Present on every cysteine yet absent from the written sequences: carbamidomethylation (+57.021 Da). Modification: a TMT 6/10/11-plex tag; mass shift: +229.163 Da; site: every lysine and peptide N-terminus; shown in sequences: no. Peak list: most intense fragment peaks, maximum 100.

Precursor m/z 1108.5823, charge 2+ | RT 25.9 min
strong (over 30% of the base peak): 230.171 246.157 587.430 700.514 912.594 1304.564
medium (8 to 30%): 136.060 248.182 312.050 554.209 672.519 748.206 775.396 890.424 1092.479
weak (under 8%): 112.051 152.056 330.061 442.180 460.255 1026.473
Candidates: {"KIPDPDSDDVSEVDAR": "99%"}
Modifications: only the fixed ones
Chemical formula: C88[13C]8H156N22[15N]2O35
Calculated monoisotopic mass: 2215.1374 Da
Explained intensity: 80%
Protein match: SWI/SNF-related matrix-associated actin-dependent regulator of chromatin subfamily A member 4 (SMARCA4, P51532)
Position in protein: 689-704
Protein's organism: Homo sapiens
Observed mass: 2215.150 Da
Residues the ladder does not order: P3-D4, P5-D6, S7-D8, V10-E12, V13-D14, A15-R16
Ions assigned: 230.171 intact tag, 246.157 y2+, 460.255 y4+, 587.430 b1+, 672.519 a2+, 700.514 b2+, 775.396 y7+, 890.424 y8+, 912.594 b4+, 1092.479 y10+, 1304.564 y12+

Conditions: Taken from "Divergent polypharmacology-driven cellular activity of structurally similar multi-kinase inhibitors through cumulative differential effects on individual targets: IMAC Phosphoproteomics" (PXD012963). The origin of the sample is Homo sapiens. The study compares two structurally related multi-kinase inhibitors, foretinib and cabozantinib, in lung cancer cells to explain their different anticancer activity. This dataset holds IMAC phosphoproteomics of H1155 cells treated with either drug or DMSO in duplicate, with all six samples combined in one TMT 6-plex pool and split into fractions. Experimental condition: strain: NCI-H1155; material: cells; health: lung cancer cell line; dose: 1 µM; time: 3 h; extract: IMAC phosphopeptide enrichment; tmt channels: DMSO vehicle, foretinib, cabozantinib (duplicates each). Digested with trypsin. The instrument in this experiment was Q Exactive.